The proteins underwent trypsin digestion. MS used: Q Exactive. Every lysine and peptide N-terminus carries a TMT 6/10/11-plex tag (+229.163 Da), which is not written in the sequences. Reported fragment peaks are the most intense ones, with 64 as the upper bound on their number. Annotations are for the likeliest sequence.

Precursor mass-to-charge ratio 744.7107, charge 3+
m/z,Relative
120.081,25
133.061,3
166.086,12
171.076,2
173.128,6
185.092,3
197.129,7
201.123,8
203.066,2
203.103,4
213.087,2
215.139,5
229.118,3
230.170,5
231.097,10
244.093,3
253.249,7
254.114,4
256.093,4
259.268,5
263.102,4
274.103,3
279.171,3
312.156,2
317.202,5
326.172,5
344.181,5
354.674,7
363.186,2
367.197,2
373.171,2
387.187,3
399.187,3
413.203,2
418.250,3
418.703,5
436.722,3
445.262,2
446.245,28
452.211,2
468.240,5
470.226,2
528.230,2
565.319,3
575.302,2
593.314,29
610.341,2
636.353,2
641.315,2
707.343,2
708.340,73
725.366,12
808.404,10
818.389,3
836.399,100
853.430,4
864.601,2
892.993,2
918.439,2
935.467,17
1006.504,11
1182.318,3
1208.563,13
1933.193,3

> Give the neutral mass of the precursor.
Neutral mass: 2231.110 Da; formula: (m/z − 1.00728) × 3.

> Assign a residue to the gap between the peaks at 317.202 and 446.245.
Spacing 129.043 -> glutamate (E), residue mass 129.043.

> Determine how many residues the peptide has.
It contains 18 residues.

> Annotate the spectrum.
imm F (120.081), y1 (166.086), internal SL-CO (173.128), internal TT-H2O (185.092), internal IT-H2O (197.129), internal SL (201.123), internal SD (203.066), internal TT (203.103), internal TE-H2O (213.087), internal IT (215.139), internal DI (229.118), intact tag (230.170), internal TE (231.097), internal DQ (244.093), internal ASD-H2O (256.093), internal FD (263.102), internal ASD (274.103), y2 (279.171), b1 (317.202), internal ITE-H2O (326.172), internal ITE (344.181), internal VASD (373.171), internal ASDI (387.187), a2 (418.250), b2 (446.245), a3 (565.319), b3-H2O (575.302), b3 (593.314), b4 (708.340), a5 (808.404), b5-H2O (818.389), b5 (836.399), b6-NH3 (918.439), b6 (935.467), b7 (1006.504), b9 (1208.563)

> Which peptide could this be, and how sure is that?
SEFDQVASDITELTTSLF
Certainty: near certain

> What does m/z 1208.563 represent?
The peak at m/z 1208.563 is the ion b9, which here means the first 9 residues (SEFDQVASD), charge 1+.

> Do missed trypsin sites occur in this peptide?
Zero.

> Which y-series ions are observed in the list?
y1 and y2.